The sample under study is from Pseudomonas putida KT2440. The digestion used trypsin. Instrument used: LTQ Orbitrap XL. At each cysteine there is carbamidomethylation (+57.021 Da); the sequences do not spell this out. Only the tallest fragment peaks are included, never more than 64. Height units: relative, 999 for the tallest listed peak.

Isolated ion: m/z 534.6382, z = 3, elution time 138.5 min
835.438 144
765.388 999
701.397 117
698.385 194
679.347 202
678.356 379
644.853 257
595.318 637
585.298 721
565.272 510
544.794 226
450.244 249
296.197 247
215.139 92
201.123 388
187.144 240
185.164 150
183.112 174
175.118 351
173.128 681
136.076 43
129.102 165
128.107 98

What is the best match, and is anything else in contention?
VTLVTGPVHLPTPDR [99%]

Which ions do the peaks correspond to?
y5 (585.30), a2 (173.13), y11(2+) (595.32), b2 (201.12), y1 (175.12), y12(2+) (644.85), b3-18 (296.20), TL-28 internal (187.14), y10(2+) (544.79), y6 (698.39), b2-18 (183.11), y7 (835.44), y13(2+) (701.40), TL internal (215.14)

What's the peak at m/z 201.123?
m/z 201.123 represents b2, namely the first 2 residues (VT), charge 1+.

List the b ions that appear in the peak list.
b2.

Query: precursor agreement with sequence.
The calculated m/z is 534.6385, so the error is -0.6 ppm.